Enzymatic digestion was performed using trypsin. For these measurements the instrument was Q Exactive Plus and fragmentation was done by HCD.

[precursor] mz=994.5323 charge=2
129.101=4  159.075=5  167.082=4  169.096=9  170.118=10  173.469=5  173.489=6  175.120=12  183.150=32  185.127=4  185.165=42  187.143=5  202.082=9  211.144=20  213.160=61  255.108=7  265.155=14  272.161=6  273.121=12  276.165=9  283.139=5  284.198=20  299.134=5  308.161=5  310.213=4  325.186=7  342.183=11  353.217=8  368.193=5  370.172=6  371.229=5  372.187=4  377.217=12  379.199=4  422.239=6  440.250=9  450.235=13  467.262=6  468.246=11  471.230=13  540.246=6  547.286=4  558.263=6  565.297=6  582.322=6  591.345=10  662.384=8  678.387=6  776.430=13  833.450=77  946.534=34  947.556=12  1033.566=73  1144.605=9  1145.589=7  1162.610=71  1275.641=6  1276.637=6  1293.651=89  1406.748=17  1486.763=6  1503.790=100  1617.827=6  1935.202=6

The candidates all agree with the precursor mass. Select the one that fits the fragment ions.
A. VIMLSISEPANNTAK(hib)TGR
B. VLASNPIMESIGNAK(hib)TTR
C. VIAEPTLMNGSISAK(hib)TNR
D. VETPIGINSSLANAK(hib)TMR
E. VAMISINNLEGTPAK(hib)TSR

VLASNPIMESIGNAK(hib)TTR, labeled B. The matched b and y ions number 3 for A, 18 for B, 3 for C, 1 for D and 2 for E.

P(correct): 90%
Assigned peaks: 175.120 y(1); 276.165 y(2); 377.217 y(3); 591.345 y(4); 662.384 y(5); 776.430 y(6); 833.450 y(7); 946.534 y(8); 1033.566 y(9); 1162.610 y(10); 1293.651 y(11); 1406.748 y(12); 1503.790 y(13); 1617.827 y(14); 213.160 b(2); 284.198 b(3); 371.229 b(4); 582.322 b(6); 1144.605 y(10)-H2O; 1145.589 y(10)-NH3; 1275.641 y(11)-H2O; 1276.637 y(11)-NH3; 1486.763 y(13)-NH3; 353.217 b(4)-H2O; 467.262 b(5)-H2O; 468.246 b(5)-NH3; 565.297 b(6)-NH3; 678.387 b(7)-NH3; 185.165 a(2); 159.075 AS internal; 183.150 PI-CO internal; 202.082 SN internal; 211.144 PI internal; 255.108 ASN-H2O internal; 272.161 LAS internal; 273.121 ASN internal; 299.134 SNP internal; 325.186 NPI internal; 342.183 PIM internal; 370.172 ASNP internal; 372.187 SIGN internal; 471.230 PIME internal; 558.263 PIMES internal